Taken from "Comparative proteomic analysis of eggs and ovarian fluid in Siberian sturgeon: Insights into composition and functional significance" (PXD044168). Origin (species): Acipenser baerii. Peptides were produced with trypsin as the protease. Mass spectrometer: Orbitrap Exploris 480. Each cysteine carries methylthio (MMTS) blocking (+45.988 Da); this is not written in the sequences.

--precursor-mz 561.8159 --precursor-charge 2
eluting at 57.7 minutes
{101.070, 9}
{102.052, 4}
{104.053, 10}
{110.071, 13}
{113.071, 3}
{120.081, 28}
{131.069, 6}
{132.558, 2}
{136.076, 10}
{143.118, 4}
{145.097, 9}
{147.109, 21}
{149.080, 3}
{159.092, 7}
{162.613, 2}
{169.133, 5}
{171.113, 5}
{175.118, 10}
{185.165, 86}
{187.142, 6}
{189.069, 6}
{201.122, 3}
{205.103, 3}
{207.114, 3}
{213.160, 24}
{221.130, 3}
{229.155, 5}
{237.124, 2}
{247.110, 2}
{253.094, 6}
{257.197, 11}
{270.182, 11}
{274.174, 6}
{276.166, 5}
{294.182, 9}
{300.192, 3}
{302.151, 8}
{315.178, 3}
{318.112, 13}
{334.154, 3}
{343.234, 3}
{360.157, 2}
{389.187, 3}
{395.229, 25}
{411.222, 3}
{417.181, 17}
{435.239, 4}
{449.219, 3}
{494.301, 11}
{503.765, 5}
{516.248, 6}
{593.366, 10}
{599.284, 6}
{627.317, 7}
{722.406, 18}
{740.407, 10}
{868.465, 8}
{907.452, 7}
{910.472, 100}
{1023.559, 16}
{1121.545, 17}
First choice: VLGMEVVTFK
P(correct): 99%
Next best: none
Monoisotopic mass: 1121.6155 Da | Mass error: +1.6 ppm | Cleavages seen: 8 of 9 | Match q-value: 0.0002 | Precursor neutral mass: 1121.617 Da | Order not shown by the fragments: F9-K10
Labelled peaks: 104.053 = Imm-M; 120.081 = Imm-F; 143.118 = int. LG-28; 171.113 = int. LG; 185.165 = a2; 189.069 = int. GM; 201.122 = int. VT; 213.160 = b2; 270.182 = b3; 294.182 = y2; 300.192 = int. VVT; 318.112 = int. GME; 360.157 = int. MEV; 395.229 = y3; 417.181 = int. GMEV; 494.301 = y4; 503.765 = y9-17(2+); 593.366 = y5; 722.406 = y6; 910.472 = y8; 1023.559 = y9